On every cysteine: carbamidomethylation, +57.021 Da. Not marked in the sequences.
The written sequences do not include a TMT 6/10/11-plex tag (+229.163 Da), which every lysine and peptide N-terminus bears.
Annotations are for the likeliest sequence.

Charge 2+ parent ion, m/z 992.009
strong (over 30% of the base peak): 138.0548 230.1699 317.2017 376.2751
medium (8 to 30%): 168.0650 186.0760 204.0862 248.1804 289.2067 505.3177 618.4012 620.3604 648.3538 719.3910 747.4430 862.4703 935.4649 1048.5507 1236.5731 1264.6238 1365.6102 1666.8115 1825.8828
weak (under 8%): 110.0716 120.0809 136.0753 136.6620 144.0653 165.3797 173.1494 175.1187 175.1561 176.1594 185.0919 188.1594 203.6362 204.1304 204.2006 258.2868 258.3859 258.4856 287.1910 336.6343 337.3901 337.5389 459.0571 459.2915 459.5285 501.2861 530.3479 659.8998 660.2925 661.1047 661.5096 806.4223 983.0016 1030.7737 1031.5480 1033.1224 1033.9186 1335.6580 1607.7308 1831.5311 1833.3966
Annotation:
- 120.0809: imm. F
- 185.0919: PS internal
- 230.1699: intact tag
- 289.2067: a1
- 317.2017: b1
- 376.2751: y1
- 501.2861: b3
- 505.3177: y2
- 618.4012: y3
- 620.3604: a4
- 648.3538: b4
- 719.3910: b5
- 747.4430: y4
- 806.4223: b6
- 862.4703: y5
- 935.4649: b7
- 983.0016: p-H2O++
- 1048.5507: y6
- 1236.5731: b9
- 1264.6238: y8
- 1335.6580: y9
- 1365.6102: b10
- 1607.7308: b12
- 1666.8115: y12
Peptide call: SPSFASEWDEIEK
Est. probability: 99%
Chemical formula: C84[13C]8H137N17[15N]2O29
Backbone bonds with an ion: 11 of 12
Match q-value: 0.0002
Observed mass: 1982.003 Da
Residues whose order the peaks leave open: P2-S3

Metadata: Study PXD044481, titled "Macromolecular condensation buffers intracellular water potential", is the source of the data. Origin (species): Mus musculus. Experimental condition: material: primary lung fibroblasts; tmt channels: control, hypoosmotic, hyperosmotic, low temperature, high temperature (duplicates) mixed in one run. Protein cleavage by trypsin. Measured on Q Exactive (HCD).